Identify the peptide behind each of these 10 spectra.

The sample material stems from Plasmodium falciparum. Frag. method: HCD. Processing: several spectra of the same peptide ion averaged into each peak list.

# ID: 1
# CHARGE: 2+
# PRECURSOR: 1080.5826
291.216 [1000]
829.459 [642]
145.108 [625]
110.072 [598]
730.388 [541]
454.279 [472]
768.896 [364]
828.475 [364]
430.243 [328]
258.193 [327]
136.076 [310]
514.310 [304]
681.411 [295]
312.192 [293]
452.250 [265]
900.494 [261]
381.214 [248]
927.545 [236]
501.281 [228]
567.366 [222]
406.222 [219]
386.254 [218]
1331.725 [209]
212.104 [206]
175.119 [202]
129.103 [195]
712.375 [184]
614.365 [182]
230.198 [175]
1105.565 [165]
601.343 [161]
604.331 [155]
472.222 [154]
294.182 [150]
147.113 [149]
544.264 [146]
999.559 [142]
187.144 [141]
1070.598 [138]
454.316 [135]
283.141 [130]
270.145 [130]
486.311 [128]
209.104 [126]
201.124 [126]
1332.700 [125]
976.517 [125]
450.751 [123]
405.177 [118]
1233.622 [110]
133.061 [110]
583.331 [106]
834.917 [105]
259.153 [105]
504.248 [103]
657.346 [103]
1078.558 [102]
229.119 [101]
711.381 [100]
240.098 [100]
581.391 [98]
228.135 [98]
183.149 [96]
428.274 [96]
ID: [iTRAQ4plex]-IQQSEVFEQVFNLYK[iTRAQ4plex]
Chance of being right: 0.99
Molecular formula: C95[13C]6H154N22[15N]2O28; Monoisotopic mass: 2159.1506 Da; Residues whose order the peaks leave open: none
Labelled peaks: 291.216: y1 +K[iTRAQ4plex], 454.279: y2 +Y, 567.366: y3 +L, 681.411: y4 +N, 828.475: y5 +F, 927.545: y6 +V, 1331.725: y9 +FEQ, 258.193: b1 +[iTRAQ4plex]-I, 386.254: b2 +Q, 514.310: b3 +Q, 601.343: b4 +S, 730.388: b5 +E, 829.459: b6 +V, 976.517: b7 +F, 1105.565: b8 +E, 1233.622: b9 +Q, 1332.700: b10 +V, 657.346: y9-H2O(2+), 583.331: b4-H2O, 712.375: b5-H2O, 230.198: a1, 486.311: a3, 201.124: internal EV-CO, 228.135: internal QV, 229.119: internal EV, 405.177: internal FEQ, 504.248: internal VFEQ, 136.076: Imm-Y, 145.108: whole tag

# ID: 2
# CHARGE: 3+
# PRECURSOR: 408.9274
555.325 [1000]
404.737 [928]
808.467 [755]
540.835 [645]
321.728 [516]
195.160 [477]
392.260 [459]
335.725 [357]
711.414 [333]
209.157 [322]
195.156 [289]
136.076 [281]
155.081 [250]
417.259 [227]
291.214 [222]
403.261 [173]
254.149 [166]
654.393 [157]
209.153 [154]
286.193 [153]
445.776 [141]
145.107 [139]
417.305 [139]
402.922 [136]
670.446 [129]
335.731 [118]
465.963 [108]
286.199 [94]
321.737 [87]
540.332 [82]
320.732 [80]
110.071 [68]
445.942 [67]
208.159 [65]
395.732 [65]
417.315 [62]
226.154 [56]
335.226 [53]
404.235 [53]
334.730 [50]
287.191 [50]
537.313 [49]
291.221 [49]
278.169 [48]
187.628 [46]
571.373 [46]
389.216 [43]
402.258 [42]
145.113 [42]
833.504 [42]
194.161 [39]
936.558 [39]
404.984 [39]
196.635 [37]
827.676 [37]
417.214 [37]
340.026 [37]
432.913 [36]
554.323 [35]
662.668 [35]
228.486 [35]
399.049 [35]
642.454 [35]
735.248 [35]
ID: [iTRAQ4plex]-K[iTRAQ4plex]PGVYTK[iTRAQ4plex]
Chance of being right: 0.99
Molecular formula: C49[13C]9H97N12[15N]3O13; Monoisotopic mass: 1223.7603 Da; Residues whose order the peaks leave open: none
Labelled peaks: 291.214: y1 +K[iTRAQ4plex], 392.260: y2 +T, 196.635: y2(2+), 555.325: y3 +Y, 278.169: y3(2+), 654.393: y4 +V, 711.414: y5 +G, 808.467: y6 +P, 404.737: y6(2+), 417.305: b1 +[iTRAQ4plex]-K[iTRAQ4plex], 209.157: b1(2+), 571.373: b3 +PG, 286.193: b3(2+), 670.446: b4 +V, 335.731: b4(2+), 833.504: b5 +Y, 417.259: b5(2+), 187.628: y2-H2O(2+), 537.313: y3-H2O, 395.732: y6-H2O(2+), 642.454: a4, 402.922: p-H2O(3+), 155.081: internal PG, 254.149: internal PGV, 417.214: internal PGVY, 136.076: Imm-Y, 145.107: whole tag, 403.261: p-H2O(3+) iso1

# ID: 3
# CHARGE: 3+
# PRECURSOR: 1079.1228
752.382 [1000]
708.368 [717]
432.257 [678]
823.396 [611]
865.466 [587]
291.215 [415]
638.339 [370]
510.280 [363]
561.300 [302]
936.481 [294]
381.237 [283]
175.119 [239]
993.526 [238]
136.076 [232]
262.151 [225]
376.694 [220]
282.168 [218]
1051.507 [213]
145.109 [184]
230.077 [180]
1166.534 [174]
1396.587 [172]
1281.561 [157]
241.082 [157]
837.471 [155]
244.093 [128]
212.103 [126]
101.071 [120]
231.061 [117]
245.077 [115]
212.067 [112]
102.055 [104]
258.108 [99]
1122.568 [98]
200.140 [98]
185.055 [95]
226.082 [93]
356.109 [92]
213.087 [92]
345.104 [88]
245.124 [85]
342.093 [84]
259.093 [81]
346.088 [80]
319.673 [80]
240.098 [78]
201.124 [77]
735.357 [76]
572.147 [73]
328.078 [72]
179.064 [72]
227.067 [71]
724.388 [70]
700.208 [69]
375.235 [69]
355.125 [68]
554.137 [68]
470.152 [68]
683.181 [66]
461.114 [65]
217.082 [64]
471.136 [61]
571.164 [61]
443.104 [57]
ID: [iTRAQ4plex]-HVEQNIQEDDNDEEDDDDIDFEGLSR
Chance of being right: 0.99
Molecular formula: C128[13C]3H195N36[15N]O59; Monoisotopic mass: 3234.3467 Da; Residues whose order the peaks leave open: D9-E14
Labelled peaks: 175.119: y1 +R, 262.151: y2 +S, 375.235: y3 +L, 432.257: y4 +G, 561.300: y5 +E, 708.368: y6 +F, 823.396: y7 +D, 936.481: y8 +I, 1051.507: y9 +D, 1166.534: y10 +D, 1281.561: y11 +D, 1396.587: y12 +D, 282.168: b1 +[iTRAQ4plex]-H, 381.237: b2 +V, 510.280: b3 +E, 638.339: b4 +Q, 319.673: b4(2+), 752.382: b5 +N, 376.694: b5(2+), 865.466: b6 +I, 993.526: b7 +Q, 1122.568: b8 +E, 245.124: y2-NH3, 735.357: b5-NH3, 724.388: a5, 837.471: a6, 201.124: internal LS, 217.082: internal ED-CO, 227.067: internal ED-H2O, 230.077: internal DN, 231.061: internal DD, 240.098: internal EQ-H2O, 241.082: internal EE-H2O, 245.077: internal ED, 258.108: internal EQ, 259.093: internal EE, 345.104: internal DDN, 346.088: internal DDD, 461.114: internal DDDD, 101.071: Imm-Q, 102.055: Imm-E, 145.109: whole tag

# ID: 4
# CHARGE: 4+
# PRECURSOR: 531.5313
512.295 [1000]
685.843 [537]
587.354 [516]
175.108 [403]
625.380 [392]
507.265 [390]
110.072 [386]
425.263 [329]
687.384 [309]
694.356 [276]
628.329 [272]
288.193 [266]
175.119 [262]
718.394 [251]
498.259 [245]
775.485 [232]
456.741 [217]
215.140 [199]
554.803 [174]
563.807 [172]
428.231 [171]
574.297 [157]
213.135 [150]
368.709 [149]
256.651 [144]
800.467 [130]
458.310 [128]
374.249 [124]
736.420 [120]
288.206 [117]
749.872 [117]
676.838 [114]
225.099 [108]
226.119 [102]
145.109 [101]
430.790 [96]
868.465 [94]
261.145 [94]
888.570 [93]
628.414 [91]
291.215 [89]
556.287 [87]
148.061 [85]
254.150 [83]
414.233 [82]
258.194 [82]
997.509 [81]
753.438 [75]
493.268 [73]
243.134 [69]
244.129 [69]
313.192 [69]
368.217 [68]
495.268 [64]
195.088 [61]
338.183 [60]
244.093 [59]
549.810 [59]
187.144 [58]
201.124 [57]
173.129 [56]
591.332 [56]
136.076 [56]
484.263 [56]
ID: [iTRAQ4plex]-ISIEMHGTLEDQLSHLR
Chance of being right: 0.99
Molecular formula: C88[13C]3H151N26[15N]O29S; Monoisotopic mass: 2122.0963 Da; Residues whose order the peaks leave open: S2-I3
Labelled peaks: 175.119: y1 +R, 288.206: y2 +L, 425.263: y3 +H, 213.135: y3(2+), 512.295: y4 +S, 256.651: y4(2+), 625.380: y5 +L, 313.192: y5(2+), 753.438: y6 +Q, 868.465: y7 +D, 997.509: y8 +E, 258.194: b1 +[iTRAQ4plex]-I, 458.310: b3 +SI, 587.354: b4 +E, 718.394: b5 +M, 428.231: b6(2+) +H, 456.741: b7(2+) +G, 507.265: b8(2+) +T, 563.807: b9(2+) +L, 628.329: b10(2+) +E, 685.843: b11(2+) +D, 749.872: b12(2+) +Q, 495.268: y4-NH3, 368.217: y6-H2O(2+), 368.709: y6-NH3(2+), 694.356: y12-H2O(2+), 498.259: b8-H2O(2+), 554.803: b9-H2O(2+), 676.838: b11-H2O(2+), 173.129: internal SI-CO, 187.144: internal TL-CO, 195.088: internal HG, 201.124: internal SI, 215.140: internal TL, 225.099: internal SH, 243.134: internal IE, 244.093: internal DQ, 338.183: internal LSH, 110.072: Imm-H, 145.109: whole tag

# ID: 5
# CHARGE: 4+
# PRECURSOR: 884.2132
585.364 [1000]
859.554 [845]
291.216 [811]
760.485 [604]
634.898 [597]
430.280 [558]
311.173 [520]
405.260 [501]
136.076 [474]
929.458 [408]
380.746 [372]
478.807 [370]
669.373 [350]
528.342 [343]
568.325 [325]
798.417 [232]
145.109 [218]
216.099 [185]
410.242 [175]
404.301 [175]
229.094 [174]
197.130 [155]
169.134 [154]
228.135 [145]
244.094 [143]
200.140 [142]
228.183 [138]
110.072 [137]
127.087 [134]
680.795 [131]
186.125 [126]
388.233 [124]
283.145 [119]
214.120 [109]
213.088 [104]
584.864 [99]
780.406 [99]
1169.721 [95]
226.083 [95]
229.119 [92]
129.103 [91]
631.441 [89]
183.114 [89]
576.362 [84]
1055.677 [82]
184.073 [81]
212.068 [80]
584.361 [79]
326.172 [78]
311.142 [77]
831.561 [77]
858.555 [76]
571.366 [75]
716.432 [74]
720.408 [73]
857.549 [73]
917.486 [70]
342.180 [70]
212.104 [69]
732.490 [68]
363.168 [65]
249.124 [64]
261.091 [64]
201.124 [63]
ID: [iTRAQ4plex]-K[iTRAQ4plex]TLEVPVNVYFTNINENNNIMETYNK[iTRAQ4plex]
Chance of being right: 0.99
Molecular formula: C149[13C]9H249N38[15N]3O48S; Monoisotopic mass: 3532.8237 Da; Source protein: Falcilysin (FLN, Q76NL8); Species: Plasmodium falciparum; Residues whose order the peaks leave open: K1-L3, F11-I20
Labelled peaks: 291.216: y1 +K[iTRAQ4plex], 405.260: y2 +N, 568.325: y3 +Y, 669.373: y4 +T, 798.417: y5 +E, 929.458: y6 +M, 631.441: b3 +[iTRAQ4plex]-K[iTRAQ4plex]TL, 760.485: b4 +E, 380.746: b4(2+), 859.554: b5 +V, 430.280: b5(2+), 478.807: b6(2+) +P, 1055.677: b7 +V, 528.342: b7(2+), 1169.721: b8 +N, 585.364: b8(2+), 634.898: b9(2+) +V, 716.432: b10(2+) +Y, 388.233: y2-NH3, 780.406: y5-H2O, 576.362: b8-H2O(2+), 732.490: a4, 831.561: a5, 169.134: internal VP-CO, 186.125: internal VN-CO, 197.130: internal VP, 200.140: internal NI-CO, 201.124: internal EV-CO, 214.120: internal VN, 216.099: internal TN, 226.083: internal NE-H2O, 228.135: internal NI, 229.094: internal NN, 229.119: internal EV, 244.094: internal NE, 249.124: internal FT, 261.091: internal ME, 283.145: internal YF-CO, 311.142: internal YF, 311.173: internal PVN, 326.172: internal EVP, 342.180: internal NIN, 363.168: internal FTN, 410.242: internal VPVN, 136.076: Imm-Y, 145.109: whole tag

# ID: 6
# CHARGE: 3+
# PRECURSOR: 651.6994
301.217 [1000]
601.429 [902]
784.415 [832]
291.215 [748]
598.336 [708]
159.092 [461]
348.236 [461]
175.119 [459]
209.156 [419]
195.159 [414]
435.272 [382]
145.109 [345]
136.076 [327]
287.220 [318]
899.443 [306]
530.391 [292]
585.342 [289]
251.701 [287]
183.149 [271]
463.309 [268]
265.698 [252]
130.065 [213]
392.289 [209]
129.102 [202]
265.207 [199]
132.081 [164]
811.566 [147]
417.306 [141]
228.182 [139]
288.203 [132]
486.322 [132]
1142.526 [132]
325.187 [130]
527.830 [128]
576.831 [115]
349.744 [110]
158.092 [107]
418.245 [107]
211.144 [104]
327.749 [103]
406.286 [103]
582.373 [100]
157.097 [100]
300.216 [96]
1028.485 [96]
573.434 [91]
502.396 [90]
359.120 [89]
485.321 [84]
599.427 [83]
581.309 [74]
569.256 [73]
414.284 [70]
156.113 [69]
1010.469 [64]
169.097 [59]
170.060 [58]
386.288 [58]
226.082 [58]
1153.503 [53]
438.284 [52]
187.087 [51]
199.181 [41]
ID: [iTRAQ4plex]-K[iTRAQ4plex]LAPLNEDWYFIR
Chance of being right: 0.99
Molecular formula: C88[13C]6H141N21[15N]2O22; Monoisotopic mass: 1952.0764 Da; Residues whose order the peaks leave open: none
Labelled peaks: 175.119: y1 +R, 288.203: y2 +I, 435.272: y3 +F, 598.336: y4 +Y, 784.415: y5 +W, 899.443: y6 +D, 1028.485: y7 +E, 1142.526: y8 +N, 417.306: b1 +[iTRAQ4plex]-K[iTRAQ4plex], 209.156: b1(2+), 530.391: b2 +L, 265.698: b2(2+), 601.429: b3 +A, 301.217: b3(2+), 349.744: b4(2+) +P, 811.566: b5 +L, 406.286: b5(2+), 463.309: b6(2+) +N, 527.830: b7(2+) +E, 585.342: b8(2+) +D, 158.092: y1-NH3, 418.245: y3-NH3, 581.309: y4-NH3, 1010.469: y7-H2O, 576.831: b8-NH3(2+), 502.396: a2, 573.434: a3, 169.097: internal AP, 183.149: internal PL-CO, 211.144: internal PL, 325.187: internal PLN, 359.120: internal NED, 569.256: internal PLNED, 136.076: Imm-Y, 159.092: Imm-W, 145.109: whole tag

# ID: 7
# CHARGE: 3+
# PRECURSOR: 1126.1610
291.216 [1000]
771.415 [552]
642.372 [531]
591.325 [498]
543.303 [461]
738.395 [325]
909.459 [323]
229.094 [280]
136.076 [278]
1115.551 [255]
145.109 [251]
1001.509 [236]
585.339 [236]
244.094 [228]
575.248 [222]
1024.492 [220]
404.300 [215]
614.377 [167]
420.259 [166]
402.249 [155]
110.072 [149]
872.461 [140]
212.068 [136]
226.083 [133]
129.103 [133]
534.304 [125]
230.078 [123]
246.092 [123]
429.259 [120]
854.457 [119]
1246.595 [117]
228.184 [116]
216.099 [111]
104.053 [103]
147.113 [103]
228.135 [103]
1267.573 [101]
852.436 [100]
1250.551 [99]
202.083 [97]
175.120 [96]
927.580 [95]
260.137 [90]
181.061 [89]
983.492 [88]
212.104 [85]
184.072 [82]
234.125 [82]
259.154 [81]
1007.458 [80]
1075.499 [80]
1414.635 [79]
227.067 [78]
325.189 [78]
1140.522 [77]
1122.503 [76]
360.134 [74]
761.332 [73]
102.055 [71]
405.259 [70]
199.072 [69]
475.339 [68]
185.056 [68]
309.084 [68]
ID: [iTRAQ4plex]-LGNNVETENMNENNMNFQDDGNFGNEK[iTRAQ4plex]
Chance of being right: 0.99
Molecular formula: C132[13C]6H210N40[15N]2O53S2; Monoisotopic mass: 3375.4612 Da; Residues whose order the peaks leave open: L1-N3, N11-N16, Q18-D19
Labelled peaks: 291.216: y1 +K[iTRAQ4plex], 420.259: y2 +E, 534.304: y3 +N, 591.325: y4 +G, 738.395: y5 +F, 852.436: y6 +N, 909.459: y7 +G, 1024.492: y8 +D, 1267.573: y10 +QD, 1414.635: y11 +F, 429.259: b3 +[iTRAQ4plex]-LGN, 543.303: b4 +N, 642.372: b5 +V, 771.415: b6 +E, 872.461: b7 +T, 1001.509: b8 +E, 1115.551: b9 +N, 1246.595: b10 +M, 402.249: y2-H2O, 1007.458: y8-NH3, 1250.551: y10-NH3, 854.457: b7-H2O, 983.492: b8-H2O, 614.377: a5, 216.099: internal EN-CO, 226.083: internal EN-H2O, 229.094: internal NN, 244.094: internal EN, 246.092: internal NM, 360.134: internal NMN, 102.055: Imm-E, 104.053: Imm-M, 145.109: whole tag

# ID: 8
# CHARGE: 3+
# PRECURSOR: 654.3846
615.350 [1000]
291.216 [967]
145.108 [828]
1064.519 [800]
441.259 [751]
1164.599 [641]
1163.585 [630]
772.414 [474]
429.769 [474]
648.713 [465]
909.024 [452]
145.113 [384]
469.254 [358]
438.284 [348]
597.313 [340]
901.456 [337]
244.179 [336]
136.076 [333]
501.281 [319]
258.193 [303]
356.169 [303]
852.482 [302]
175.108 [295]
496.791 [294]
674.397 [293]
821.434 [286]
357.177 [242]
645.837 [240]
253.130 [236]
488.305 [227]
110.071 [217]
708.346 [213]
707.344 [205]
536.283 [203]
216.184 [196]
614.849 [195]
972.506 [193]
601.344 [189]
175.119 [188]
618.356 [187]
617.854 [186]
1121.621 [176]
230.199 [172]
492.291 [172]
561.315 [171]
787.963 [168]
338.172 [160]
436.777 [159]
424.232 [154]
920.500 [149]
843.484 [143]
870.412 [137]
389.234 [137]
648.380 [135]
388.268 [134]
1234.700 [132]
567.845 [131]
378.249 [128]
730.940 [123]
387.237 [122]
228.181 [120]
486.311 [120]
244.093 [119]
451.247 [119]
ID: [iTRAQ4plex]-IENLIIENNK[iTRAQ4plex]NSK[iTRAQ4plex]
Chance of being right: 0.99
Molecular formula: C77[13C]9H149N22[15N]3O26; Monoisotopic mass: 1960.1319 Da; Residues whose order the peaks leave open: N8-K10
Labelled peaks: 291.216: y1 +K[iTRAQ4plex], 378.249: y2 +S, 492.291: y3 +N, 496.791: y6(2+) +NNK[iTRAQ4plex], 1121.621: y7 +E, 561.315: y7(2+), 1234.700: y8 +I, 617.854: y8(2+), 674.397: y9(2+) +I, 730.940: y10(2+) +L, 787.963: y11(2+) +N, 852.482: y12(2+) +E, 258.193: b1 +[iTRAQ4plex]-I, 387.237: b2 +E, 501.281: b3 +N, 843.484: y12-H2O(2+), 230.199: a1, 648.380: p-H2O(3+), 648.713: p-NH3(3+), 357.177: internal ENL, 145.108: whole tag, 618.356: y8(2+) iso1

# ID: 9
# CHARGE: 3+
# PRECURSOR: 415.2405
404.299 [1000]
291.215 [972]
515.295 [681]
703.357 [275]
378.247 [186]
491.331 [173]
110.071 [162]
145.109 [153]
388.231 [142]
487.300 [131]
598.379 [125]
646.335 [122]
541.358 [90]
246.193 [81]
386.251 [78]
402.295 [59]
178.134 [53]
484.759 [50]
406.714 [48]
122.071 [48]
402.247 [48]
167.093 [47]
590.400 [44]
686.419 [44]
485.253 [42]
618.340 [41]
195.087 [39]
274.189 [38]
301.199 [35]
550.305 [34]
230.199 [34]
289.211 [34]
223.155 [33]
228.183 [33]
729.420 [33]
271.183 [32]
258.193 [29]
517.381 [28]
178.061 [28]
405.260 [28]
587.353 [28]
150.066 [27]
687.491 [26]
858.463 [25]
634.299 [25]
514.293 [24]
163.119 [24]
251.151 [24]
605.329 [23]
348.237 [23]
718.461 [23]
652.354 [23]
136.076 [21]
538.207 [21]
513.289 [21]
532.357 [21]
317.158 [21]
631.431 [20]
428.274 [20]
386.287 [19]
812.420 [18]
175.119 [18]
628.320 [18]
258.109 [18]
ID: [iTRAQ4plex]-LQEMGHIK[iTRAQ4plex]
Chance of being right: 0.99
Molecular formula: C49[13C]6H94N14[15N]2O14S; Monoisotopic mass: 1242.6998 Da; Residues whose order the peaks leave open: none
Labelled peaks: 291.215: y1 +K[iTRAQ4plex], 404.299: y2 +I, 541.358: y3 +H, 271.183: y3(2+), 598.379: y4 +G, 729.420: y5 +M, 858.463: y6 +E, 258.193: b1 +[iTRAQ4plex]-L, 386.251: b2 +Q, 515.295: b3 +E, 646.335: b4 +M, 703.357: b5 +G, 274.189: y1-NH3, 386.287: y2-H2O, 484.759: y7-H2O(2+), 485.253: y7-NH3(2+), 628.320: b4-H2O, 230.199: a1, 487.300: a3, 618.340: a4, 167.093: internal GH-CO, 195.087: internal GH, 223.155: internal HI-CO, 251.151: internal HI, 258.109: internal QE, 110.071: Imm-H, 145.109: whole tag

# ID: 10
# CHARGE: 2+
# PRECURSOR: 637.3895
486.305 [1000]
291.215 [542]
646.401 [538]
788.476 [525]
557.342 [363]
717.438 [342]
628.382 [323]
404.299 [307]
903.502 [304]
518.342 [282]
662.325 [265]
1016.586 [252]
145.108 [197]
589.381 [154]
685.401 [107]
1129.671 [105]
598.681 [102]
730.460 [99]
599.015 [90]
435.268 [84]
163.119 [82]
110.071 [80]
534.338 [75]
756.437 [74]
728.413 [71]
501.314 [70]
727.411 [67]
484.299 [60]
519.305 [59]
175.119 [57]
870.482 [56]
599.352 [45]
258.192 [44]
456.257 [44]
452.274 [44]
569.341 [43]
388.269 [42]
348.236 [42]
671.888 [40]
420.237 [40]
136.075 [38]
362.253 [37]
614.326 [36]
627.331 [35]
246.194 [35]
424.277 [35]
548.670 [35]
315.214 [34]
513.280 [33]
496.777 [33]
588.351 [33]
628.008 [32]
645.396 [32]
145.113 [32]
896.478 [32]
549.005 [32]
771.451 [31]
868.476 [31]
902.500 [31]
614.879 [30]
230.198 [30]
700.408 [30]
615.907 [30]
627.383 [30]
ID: [iTRAQ4plex]-ILDAAGANLK[iTRAQ4plex]
Chance of being right: 0.99
Molecular formula: C51[13C]6H100N14[15N]2O16; Monoisotopic mass: 1272.7645 Da; Residues whose order the peaks leave open: none
Labelled peaks: 291.215: y1 +K[iTRAQ4plex], 404.299: y2 +L, 518.342: y3 +N, 589.381: y4 +A, 646.401: y5 +G, 717.438: y6 +A, 788.476: y7 +A, 903.502: y8 +D, 1016.586: y9 +L, 258.192: b1 +[iTRAQ4plex]-I, 486.305: b3 +LD, 557.342: b4 +A, 628.382: b5 +A, 685.401: b6 +G, 756.437: b7 +A, 870.482: b8 +N, 501.314: y3-NH3, 700.408: y6-NH3, 771.451: y7-NH3, 230.198: a1, 145.108: whole tag